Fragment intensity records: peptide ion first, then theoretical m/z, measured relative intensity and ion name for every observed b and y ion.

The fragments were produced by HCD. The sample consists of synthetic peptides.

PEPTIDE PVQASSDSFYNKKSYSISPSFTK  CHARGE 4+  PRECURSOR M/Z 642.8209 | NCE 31
(147.11 456) y1
(197.13 761) b2
(248.16 238) y2
(290.16 258) y5++
(325.19 604) b3
(333.68 107) y6++
(395.23 140) y3
(396.22 223) b4
(482.26 176) y4
(483.26 168) b5
(550.62 36) y14+++
(568.27 35) b15+++
(570.29 89) b6
(579.31 1000) y5
(599.65 49) y15+++
(622.83 111) y11++
(628.66 95) y16+++
(666.35 887) y6
(685.32 235) b7
(696.34 81) b19+++
(725.02 90) y19+++
(725.35 139) b20+++
(743.90 173) y13++
(748.70 99) y20+++
(772.35 120) b8
(774.37 84) b21+++
(779.43 235) y7
(791.39 90) y21+++
(825.43 250) y14++
(866.46 284) y8
(898.96 125) y15++
(919.42 64) b9
(942.48 154) y16++
(999.99 107) y17++
(1029.53 126) y9
(1043.51 119) y18++
(1044.01 88) b19++
(1087.03 103) y19++
(1087.52 255) b20++
(1116.56 206) y10
(1122.54 102) y20++
(1244.65 113) y11

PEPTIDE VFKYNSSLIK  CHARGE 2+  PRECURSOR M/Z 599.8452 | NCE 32
(147.11 261) y1
(247.14 167) b2
(260.20 147) y2
(370.19 4) b6++
(373.28 40) y3
(375.24 26) b3
(412.73 4) y7++
(413.71 7) b7++
(460.31 46) y4
(470.25 4) b8++
(476.78 696) y8++
(538.30 92) b4
(547.34 99) y5
(550.31 429) y9++
(652.35 18) b5
(661.39 304) y6
(739.38 16) b6
(824.45 1000) y7
(826.41 33) b7
(939.49 66) b8
(952.55 578) y8
(1052.58 19) b9
(1099.61 100) y9

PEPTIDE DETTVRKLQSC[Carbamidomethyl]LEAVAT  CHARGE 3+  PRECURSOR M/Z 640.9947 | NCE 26
(120.07 448) y1
(191.10 345) y2
(245.08 53) b2
(447.17 24) b4
(702.34 38) b6
(716.37 44) b12++
(780.89 232) b13++
(816.41 1000) b14++
(830.44 42) b7
(865.94 863) b15++
(901.46 353) b16++
(1071.58 26) b9

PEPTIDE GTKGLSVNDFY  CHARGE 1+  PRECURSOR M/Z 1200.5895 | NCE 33
(159.08 33) b2
(182.08 38) y1
(287.17 135) b3
(329.15 326) y2
(344.19 560) b4
(457.28 1000) b5
(544.31 689) b6
(558.22 97) y4
(643.38 829) b7
(657.29 44) y5
(744.32 67) y6
(757.42 450) b8
(872.45 911) b9
(914.43 96) y8
(1019.52 428) b10
(1042.52 452) y9

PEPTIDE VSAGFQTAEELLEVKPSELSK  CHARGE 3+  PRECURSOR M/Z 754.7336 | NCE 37
(147.11 240) y1
(187.11 229) b2
(234.14 218) y2
(258.14 54) b3
(315.17 63) b4
(347.23 106) y3
(476.27 53) y4
(563.30 40) y5
(565.33 52) y10++
(621.87 46) y11++
(660.36 1000) y6
(750.91 45) y13++
(786.43 64) y14++
(788.45 396) y7
(836.95 112) y15++
(887.52 212) y8
(1016.56 300) y9
(1129.65 241) y10
(1242.73 88) y11
(1371.77 81) y12
(1500.82 75) y13

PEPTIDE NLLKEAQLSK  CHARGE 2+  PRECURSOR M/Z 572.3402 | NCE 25
(147.11 241) y1
(228.13 943) b2
(234.14 415) y2
(341.22 616) b3
(347.23 157) y3
(399.23 34) b7++
(402.23 85) y7++
(455.77 26) b8++
(458.78 726) y8++
(469.31 29) b4
(475.29 77) y4
(499.29 47) b9++
(515.32 306) y9++
(546.32 244) y5
(598.36 115) b5
(669.39 59) b6
(675.37 655) y6
(797.45 123) b7
(803.46 1000) y7
(910.54 172) b8
(916.55 849) y8
(997.57 123) b9